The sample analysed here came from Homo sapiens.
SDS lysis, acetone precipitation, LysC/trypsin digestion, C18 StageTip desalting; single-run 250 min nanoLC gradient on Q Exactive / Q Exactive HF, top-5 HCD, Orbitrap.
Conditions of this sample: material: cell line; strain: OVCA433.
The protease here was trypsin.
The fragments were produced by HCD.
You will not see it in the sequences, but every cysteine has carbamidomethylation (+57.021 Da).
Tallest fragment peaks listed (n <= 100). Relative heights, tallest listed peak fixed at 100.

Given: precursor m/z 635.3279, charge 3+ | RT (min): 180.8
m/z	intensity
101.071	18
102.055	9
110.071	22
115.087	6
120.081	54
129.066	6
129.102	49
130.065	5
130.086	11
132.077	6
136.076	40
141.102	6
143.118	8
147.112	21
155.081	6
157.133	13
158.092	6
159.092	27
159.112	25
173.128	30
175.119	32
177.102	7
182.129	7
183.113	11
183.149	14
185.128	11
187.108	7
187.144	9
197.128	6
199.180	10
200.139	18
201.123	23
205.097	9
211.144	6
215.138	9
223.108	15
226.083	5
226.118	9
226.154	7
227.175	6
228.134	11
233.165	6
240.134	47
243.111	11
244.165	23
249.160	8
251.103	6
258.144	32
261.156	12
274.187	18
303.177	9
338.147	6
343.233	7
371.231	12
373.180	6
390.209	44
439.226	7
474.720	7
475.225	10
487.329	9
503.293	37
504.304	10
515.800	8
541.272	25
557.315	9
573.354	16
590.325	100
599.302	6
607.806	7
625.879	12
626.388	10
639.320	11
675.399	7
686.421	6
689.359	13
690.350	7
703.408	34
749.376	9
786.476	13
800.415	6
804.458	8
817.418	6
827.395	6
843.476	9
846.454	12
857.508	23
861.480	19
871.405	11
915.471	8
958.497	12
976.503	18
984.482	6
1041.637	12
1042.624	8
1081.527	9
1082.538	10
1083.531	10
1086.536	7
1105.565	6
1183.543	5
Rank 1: GSLLWNQQDGTLSLSQR with an M+1 precursor
Assignment confidence: 90%
PTMs: none
Protein match: ER membrane protein complex subunit 10 (EMC10, Q5UCC4)
Ions assigned:
| m/z | ion |
|---|---|
| 101.07 | imm Q |
| 158.09 | y1-NH3 |
| 159.09 | imm W |
| 175.12 | y1 |
| 240.13 | b3-H2O |
| 258.14 | b3 |
| 303.18 | y2 |
| 343.23 | a4 |
| 371.23 | b4 |
| 373.18 | y3-NH3 |
| 390.21 | y3 |
| 503.29 | y4 |
| 590.33 | y5 |
| 607.81 | y11-H2O(2+) |
| 703.41 | y6 |
| 804.46 | y7 |
| 861.48 | y8 |
| 958.50 | y9-H2O |
| 976.50 | y9 |
| 1183.54 | b11-NH3 |